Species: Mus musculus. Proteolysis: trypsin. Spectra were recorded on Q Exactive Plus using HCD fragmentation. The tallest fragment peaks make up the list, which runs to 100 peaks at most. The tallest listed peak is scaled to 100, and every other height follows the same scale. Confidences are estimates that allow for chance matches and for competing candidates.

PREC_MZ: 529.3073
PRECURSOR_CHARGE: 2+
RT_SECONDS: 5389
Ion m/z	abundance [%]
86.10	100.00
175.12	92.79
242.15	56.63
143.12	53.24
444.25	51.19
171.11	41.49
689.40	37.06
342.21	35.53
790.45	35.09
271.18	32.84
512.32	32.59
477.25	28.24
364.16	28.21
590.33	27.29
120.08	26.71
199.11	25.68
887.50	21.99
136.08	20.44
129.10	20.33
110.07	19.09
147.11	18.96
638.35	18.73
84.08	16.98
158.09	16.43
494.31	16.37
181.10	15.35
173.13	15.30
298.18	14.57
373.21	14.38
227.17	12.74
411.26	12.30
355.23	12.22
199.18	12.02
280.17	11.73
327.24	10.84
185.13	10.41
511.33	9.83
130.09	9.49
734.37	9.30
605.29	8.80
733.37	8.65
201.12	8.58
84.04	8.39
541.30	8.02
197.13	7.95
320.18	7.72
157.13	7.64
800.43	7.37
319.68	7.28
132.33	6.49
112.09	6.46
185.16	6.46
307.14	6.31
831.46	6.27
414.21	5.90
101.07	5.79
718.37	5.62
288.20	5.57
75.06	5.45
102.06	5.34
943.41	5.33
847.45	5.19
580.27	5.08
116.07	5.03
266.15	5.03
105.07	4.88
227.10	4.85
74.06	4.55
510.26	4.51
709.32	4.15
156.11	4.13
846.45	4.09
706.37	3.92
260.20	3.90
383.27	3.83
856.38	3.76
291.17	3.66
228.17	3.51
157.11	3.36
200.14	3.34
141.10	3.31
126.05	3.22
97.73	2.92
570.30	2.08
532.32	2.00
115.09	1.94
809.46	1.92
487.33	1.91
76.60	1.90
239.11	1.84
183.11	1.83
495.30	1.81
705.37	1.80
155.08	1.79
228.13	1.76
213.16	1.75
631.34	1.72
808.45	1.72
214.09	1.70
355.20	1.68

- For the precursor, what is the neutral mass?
  1056.600 Da, which is the difference m/z − 1.00728 multiplied by 2.

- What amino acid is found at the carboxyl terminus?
  Lysine, i.e. K.

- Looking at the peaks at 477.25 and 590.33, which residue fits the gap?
  With a residue mass of 113.08, leucine or isoleucine (L/I) matches the gap of 113.08.

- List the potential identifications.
  GIPTVLIGC[+57.0215]K
Certainty: secure

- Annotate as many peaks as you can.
  - 147.11: y1
- 307.14: y2
- 364.16: y3
- 477.25: y4
- 590.33: y5
- 689.40: y6
- 790.45: y7
- 887.50: y8
- 444.25: y8^2+
- 171.11: b2
- 129.10: y1-H2O
- 130.09: y1-NH3
- 143.12: a2
- 280.17: int(PTV-H2O)
- 298.18: int(PTV)
- 383.27: int(VLIG)
- 411.26: int(IPTV)
- 74.06: immonium T
- 84.08: immonium K-NH3
- 86.10: immonium L/I
Looks chimeric with: YLHVGYIVPPAPEK, 3+, precursor 528.29. Ions: y3 373.21, b3 414.21, y5 541.30, b5 570.30, y6 638.35, b6 733.37, b7 846.45